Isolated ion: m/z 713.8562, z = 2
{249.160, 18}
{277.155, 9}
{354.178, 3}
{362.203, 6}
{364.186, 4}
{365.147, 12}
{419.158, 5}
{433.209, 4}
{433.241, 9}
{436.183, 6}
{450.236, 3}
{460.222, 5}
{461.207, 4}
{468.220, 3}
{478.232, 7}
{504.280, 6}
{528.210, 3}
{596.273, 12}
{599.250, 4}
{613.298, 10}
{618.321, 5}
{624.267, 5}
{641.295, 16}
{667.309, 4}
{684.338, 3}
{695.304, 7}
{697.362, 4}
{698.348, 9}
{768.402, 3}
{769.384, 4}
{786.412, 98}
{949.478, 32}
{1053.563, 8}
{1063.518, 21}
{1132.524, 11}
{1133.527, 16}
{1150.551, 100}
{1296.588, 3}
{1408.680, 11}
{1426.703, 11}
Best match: YISNYAPNAANTK
ID confidence: 0.99
Not ruled out: none in contention
Modifications: none
Calculated mass: 1425.6888 Da
Precursor error: +6.3 ppm
Explained intensity: 87%
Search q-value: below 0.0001
Residues whose order the peaks leave open: Y1-I2, A6-P7, N11-K13
Ion assignments: a2 (249.160), b2 (277.155), int(APNA) (354.178), y3 (362.203), b3 (364.186), int(SNY) (365.147), y4 (433.241), int(SNYA) (436.183), a4 (450.236), b4-H2O (460.222), b4-NH3 (461.207), int(PNAAN) (468.220), b4 (478.232), y5 (504.280), a5 (613.298), y6 (618.321), b5-NH3 (624.267), b5 (641.295), b6-NH3 (695.304), y7-H2O (697.362), y7-NH3 (698.348), y8-H2O (768.402), y8-NH3 (769.384), y8 (786.412), y9 (949.478), y10 (1063.518), y11-NH3 (1133.527), y11 (1150.551), precursor (1426.703)

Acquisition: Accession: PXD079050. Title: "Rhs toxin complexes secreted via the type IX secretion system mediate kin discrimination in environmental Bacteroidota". This sample is of Chryseobacterium nematophagum origin. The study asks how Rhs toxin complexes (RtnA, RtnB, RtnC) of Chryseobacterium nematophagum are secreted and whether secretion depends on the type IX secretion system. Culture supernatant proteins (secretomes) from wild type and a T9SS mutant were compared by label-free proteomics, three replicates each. The sample was digested using trypsin. Spectra from timsTOF HT.